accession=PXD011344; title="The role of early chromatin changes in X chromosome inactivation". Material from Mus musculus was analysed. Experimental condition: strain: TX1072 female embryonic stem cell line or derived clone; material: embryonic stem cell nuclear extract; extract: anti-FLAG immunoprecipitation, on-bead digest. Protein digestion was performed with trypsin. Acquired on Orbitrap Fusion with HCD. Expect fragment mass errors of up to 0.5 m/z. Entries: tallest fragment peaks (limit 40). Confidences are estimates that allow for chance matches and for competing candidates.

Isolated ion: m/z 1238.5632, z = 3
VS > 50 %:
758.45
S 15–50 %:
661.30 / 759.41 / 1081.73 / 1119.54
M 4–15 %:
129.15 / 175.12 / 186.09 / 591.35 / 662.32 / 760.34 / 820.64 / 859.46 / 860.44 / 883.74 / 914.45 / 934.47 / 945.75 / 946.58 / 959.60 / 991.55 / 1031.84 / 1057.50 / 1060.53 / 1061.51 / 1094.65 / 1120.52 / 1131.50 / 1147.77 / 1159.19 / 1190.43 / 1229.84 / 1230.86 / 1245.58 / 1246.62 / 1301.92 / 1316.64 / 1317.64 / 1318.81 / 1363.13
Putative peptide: GQPGSAYDGTGQPSAAYLSM(+15.99)SQGAVANANSTPPPYER (0.90)
Elemental formula: C157H237N45O58S | Intensity explained: 63% | Cleavages seen: 12 of 36 | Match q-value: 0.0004 | Organism: Mus musculus
Annotation: y1 (175.12); b2 (186.09); y5 or b7 (661.30); y6 (758.45); y6 isotope (759.41); y7 (859.46); y7 isotope (860.44); b10 (934.47); y8 (946.58); b11 (991.55); y9 (1060.53); b12 (1119.54); b12 isotope (1120.52); y10 (1131.50); y11 (1245.58); y11 isotope (1246.62); y12 (1316.64); y12 isotope (1317.64)